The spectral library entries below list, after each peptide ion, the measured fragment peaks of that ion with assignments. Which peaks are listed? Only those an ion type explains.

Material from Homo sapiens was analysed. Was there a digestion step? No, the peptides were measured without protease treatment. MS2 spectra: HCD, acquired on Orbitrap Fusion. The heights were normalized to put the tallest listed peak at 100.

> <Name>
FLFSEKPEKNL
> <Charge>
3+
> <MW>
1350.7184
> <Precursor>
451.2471
| Mass | Rel. Int. % | label |
| :-: | :-: | :-: |
| 102.05 | 2 | immonium E |
| 120.08 | 87 | immonium F |
| 132.10 | 2 | y(1) |
| 189.09 | 2 | SE-CO internal |
| 199.11 | 2 | PE-CO internal |
| 207.11 | 5 | FS-CO internal |
| 217.08 | 1 | SE internal |
| 217.10 | 2 | FS-H2O internal |
| 227.10 | 5 | PE internal |
| 229.12 | 2 | y(2)-NH3 |
| 233.16 | 46 | a(2) |
| 235.11 | 3 | FS internal |
| 240.13 | 7 | EK-H2O internal |
| 246.14 | 2 | y(2) |
| 258.14 | 2 | EK internal |
| 261.16 | 18 | b(2) |
| 337.19 | 2 | EKP-H2O internal |
| 345.18 | 1 | SEK internal |
| 355.20 | 7 | EKP internal |
| 374.24 | 2 | y(3) |
| 408.23 | 1 | b(3) |
| 445.24 | 1 | parent-H2O+++ |
| 469.24 | 3 | PEKN internal |
| 472.76 | 10 | y(8)++ |
| 480.74 | 2 | b(8)-H2O++ |
| 481.24 | 2 | b(8)-NH3++ |
| 489.75 | 3 | b(8)++ |
| 537.29 | 3 | y(9)-H2O++ |
| 537.78 | 3 | y(9)-NH3++ |
| 546.29 | 100 | y(9)++ |
| 583.31 | 2 | y(5)-NH3 |
| 600.34 | 10 | y(5) |
| 602.83 | 11 | y(10)++ |
| 728.43 | 3 | y(6) |
| 857.47 | 1 | y(7) |
| 927.48 | 2 | y(8)-NH3 |
| 944.50 | 4 | y(8) |
| 961.46 | 1 | b(8)-NH3 |
Estimated confidence: 99%

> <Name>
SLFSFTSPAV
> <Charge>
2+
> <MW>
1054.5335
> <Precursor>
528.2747
| Mass | Rel. Int. % | label |
| :-: | :-: | :-: |
| 86.10 | 100 | immonium L/I |
| 118.09 | 37 | y(1) |
| 120.08 | 74 | immonium F |
| 141.10 | 6 | PA-CO internal |
| 169.10 | 14 | PA internal |
| 171.11 | 7 | y(2)-H2O |
| 173.13 | 50 | a(2) |
| 183.11 | 5 | b(2)-H2O |
| 185.09 | 7 | SP internal |
| 189.12 | 8 | y(2) |
| 201.12 | 29 | b(2) |
| 207.11 | 7 | FS-CO internal |
| 235.11 | 8 | FS internal |
| 261.16 | 5 | LF internal |
| 286.18 | 40 | y(3) |
| 348.19 | 6 | b(3) |
| 373.21 | 20 | y(4) |
| 417.22 | 6 | b(4)-H2O |
| 435.23 | 9 | b(4) |
| 474.26 | 6 | y(5) |
| 519.27 | 14 | parent-H2O++ |
| 621.33 | 7 | y(6) |
| 665.33 | 6 | b(6)-H2O |
| 683.35 | 8 | b(6) |
| 690.35 | 13 | y(7)-H2O |
| 708.36 | 6 | y(7) |
| 752.37 | 9 | b(7)-H2O |
| 837.42 | 13 | y(8)-H2O |
| 855.43 | 10 | y(8) |
| 938.47 | 18 | b(9) |
Estimated confidence: 99%

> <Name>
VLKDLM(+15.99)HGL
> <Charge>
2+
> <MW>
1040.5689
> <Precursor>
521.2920
| Mass | Rel. Int. % | label |
| :-: | :-: | :-: |
| 84.08 | 48 | immonium K-NH3 |
| 86.10 | 100 | immonium L/I |
| 110.07 | 67 | immonium H |
| 185.16 | 70 | a(2) |
| 213.16 | 20 | b(2) |
| 326.18 | 44 | y(3) |
| 415.22 | 55 | y(7)++ |
| 471.76 | 25 | y(8)++ |
| 489.29 | 28 | parent-CH4SO++ |
| 586.30 | 16 | y(5) |
| 637.33 | 21 | y(6)-CH4SO |
| 701.33 | 43 | y(6) |
| 765.42 | 41 | y(7)-CH4SO |
| 829.42 | 59 | y(7) |
Estimated confidence: 99%